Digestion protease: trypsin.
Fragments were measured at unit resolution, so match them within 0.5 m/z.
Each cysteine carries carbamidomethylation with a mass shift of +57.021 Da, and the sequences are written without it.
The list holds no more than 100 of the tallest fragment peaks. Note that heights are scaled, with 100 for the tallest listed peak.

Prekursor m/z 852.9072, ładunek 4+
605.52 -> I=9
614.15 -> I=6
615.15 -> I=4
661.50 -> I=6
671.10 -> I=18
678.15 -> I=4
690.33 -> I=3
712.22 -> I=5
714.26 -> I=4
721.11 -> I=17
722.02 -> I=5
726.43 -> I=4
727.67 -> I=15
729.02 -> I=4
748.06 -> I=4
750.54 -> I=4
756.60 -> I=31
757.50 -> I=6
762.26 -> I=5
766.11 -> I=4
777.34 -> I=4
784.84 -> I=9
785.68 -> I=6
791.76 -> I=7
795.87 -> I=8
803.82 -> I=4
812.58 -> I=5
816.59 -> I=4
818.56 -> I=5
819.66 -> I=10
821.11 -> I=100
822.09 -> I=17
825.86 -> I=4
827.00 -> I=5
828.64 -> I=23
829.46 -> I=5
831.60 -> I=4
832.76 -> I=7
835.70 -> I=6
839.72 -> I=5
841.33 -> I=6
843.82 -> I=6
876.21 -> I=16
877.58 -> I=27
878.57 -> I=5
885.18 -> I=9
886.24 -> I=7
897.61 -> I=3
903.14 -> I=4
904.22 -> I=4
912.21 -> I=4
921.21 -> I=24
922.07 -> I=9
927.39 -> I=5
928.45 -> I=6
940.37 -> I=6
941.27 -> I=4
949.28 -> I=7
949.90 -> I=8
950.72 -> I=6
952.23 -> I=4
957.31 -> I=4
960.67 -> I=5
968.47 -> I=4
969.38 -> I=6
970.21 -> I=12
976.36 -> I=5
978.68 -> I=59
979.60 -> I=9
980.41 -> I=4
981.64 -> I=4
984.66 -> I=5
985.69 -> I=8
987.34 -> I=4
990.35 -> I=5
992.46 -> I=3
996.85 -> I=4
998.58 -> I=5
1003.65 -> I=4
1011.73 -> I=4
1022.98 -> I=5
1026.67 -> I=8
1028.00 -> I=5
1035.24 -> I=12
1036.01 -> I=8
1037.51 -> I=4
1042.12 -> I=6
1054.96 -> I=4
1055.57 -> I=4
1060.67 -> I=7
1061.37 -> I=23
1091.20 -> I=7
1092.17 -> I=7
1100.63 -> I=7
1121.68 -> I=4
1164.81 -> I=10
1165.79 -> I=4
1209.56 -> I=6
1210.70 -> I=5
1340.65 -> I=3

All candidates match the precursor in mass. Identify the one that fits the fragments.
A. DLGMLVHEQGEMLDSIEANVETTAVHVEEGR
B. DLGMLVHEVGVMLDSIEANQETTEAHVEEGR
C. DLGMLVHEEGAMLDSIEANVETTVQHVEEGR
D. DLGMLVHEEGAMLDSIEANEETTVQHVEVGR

A: DLGMLVHEQGEMLDSIEANVETTAVHVEEGR. Matched fragment ions of the b and y series: 33 for A, 11 for B, 15 for C and 14 for D.

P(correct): 0.99
Fragment matches: 821.11 -> y15(2+) | 978.68 -> y18(2+) | 756.60 -> y14(2+) | 877.58 -> y16(2+) | 921.21 -> y17(2+) | 828.64 -> b15(2+) | 671.10 -> b12(2+) | 721.11 -> y13(2+) | 727.67 -> b13(2+) | 1035.24 -> y19(2+) | 819.66 -> b15-18(2+) | 784.84 -> b14(2+) | 605.52 -> b11(2+) | 885.18 -> b16(2+) | 726.43 -> y6 | 1340.65 -> b12